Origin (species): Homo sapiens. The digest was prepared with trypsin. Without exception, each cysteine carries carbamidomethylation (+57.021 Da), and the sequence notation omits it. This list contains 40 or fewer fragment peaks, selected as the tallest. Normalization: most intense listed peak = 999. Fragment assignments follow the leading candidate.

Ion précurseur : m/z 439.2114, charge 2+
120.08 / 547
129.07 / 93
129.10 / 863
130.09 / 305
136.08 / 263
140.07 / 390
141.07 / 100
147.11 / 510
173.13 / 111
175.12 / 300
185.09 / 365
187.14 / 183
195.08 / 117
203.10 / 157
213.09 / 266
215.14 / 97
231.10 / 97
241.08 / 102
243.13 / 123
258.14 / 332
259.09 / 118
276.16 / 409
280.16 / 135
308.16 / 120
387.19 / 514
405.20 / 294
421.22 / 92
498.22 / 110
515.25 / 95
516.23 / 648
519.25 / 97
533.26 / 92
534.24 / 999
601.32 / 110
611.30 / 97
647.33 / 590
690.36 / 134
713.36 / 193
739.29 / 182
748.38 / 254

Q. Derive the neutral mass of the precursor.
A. (m/z − 1.00728) × 2 = 876.408 Da.

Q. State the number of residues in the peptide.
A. Number of residues: 7.

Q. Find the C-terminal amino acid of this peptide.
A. K, that is, lysine.

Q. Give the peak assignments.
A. 147.11 -> y1; 276.16 -> y2; 405.20 -> y3; 534.24 -> y4; 748.38 -> y6; 243.13 -> b2; 129.10 -> y1-H2O; 130.09 -> y1-NH3; 258.14 -> y2-H2O; 387.19 -> y3-H2O; 516.23 -> y4-H2O; 215.14 -> a2; 203.10 -> internal TE-CO; 213.09 -> internal TE-H2O; 231.10 -> internal TE; 241.08 -> internal EE-H2O; 259.09 -> internal EE

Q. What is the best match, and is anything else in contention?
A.
#1 ELTEEEK, probability 99%

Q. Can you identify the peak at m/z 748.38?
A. The ion y6 accounts for m/z 748.38: the last 6 residues (LTEEEK), charge 1+.

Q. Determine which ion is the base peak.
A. Peak at m/z 534.24, assigned y4: the last 4 residues (EEEK), charge 1+.

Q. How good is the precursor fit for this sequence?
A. Calculated m/z: 439.2111; error: +0.7 ppm.